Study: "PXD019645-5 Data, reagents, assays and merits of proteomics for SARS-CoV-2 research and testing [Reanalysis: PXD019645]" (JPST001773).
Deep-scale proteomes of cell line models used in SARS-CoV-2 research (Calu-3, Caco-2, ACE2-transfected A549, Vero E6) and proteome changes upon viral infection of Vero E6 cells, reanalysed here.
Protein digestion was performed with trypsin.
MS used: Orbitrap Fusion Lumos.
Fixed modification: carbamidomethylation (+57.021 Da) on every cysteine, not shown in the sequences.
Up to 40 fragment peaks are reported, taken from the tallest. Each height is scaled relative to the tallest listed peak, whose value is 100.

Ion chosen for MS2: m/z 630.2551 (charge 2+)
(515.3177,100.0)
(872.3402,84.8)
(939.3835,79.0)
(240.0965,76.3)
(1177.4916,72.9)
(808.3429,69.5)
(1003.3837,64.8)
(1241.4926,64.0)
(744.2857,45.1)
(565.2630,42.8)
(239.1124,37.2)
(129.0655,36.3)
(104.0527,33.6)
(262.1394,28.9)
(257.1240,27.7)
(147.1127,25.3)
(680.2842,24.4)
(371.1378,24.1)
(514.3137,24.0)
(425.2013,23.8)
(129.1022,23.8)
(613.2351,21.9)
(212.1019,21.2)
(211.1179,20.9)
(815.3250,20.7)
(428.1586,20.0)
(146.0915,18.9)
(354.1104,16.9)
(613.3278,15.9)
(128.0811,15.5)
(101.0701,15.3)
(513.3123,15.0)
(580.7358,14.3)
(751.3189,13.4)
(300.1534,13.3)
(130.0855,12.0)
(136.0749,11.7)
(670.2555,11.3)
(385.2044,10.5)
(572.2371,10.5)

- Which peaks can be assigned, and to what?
  y_1 +K at 147.1127 | y_2 +D at 262.1394 | y_3 +Y at 425.2013 | y_4 +M[+15.9949] at 572.2371 | y_6 +DG at 744.2857 | y_7 +A at 815.3250 | y_8 +G at 872.3402 | y_9 +M at 1003.3837 | b_2 +QQ at 257.1240 | y_1-H2O at 129.1022 | y_1-NH3 at 130.0855 | y_5-CH4SO at 565.2630 | y_6-CH4SO at 680.2842 | y_7-CH4SO at 751.3189 | y_8-CH4SO at 808.3429 | y_9-CH4SO at 939.3835 | b_2-H2O at 239.1124 | b_2-NH3 at 240.0965 | b_3-NH3 at 371.1378 | b_4-NH3 at 428.1586 | b_6-H2O at 613.2351 | b_7-H2O at 670.2555 | a_1 at 101.0701 | GA internal at 129.0655 | Imm-M at 104.0527 | Imm-Y at 136.0749

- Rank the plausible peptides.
  #1 QQMGADGM[+15.9949]YDK, probability 99%

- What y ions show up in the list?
  y1, y2, y3, y4, y6, y7, y8 and y9.

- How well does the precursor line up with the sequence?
  Calculation gives m/z 630.2552, hence an error of -0.1 ppm.

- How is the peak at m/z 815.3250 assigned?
  The peak at m/z 815.3250 is assigned to y_7, which represents the last 7 residues (ADGMYDK), charge 1+.

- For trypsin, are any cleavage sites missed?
  No missed cleavages.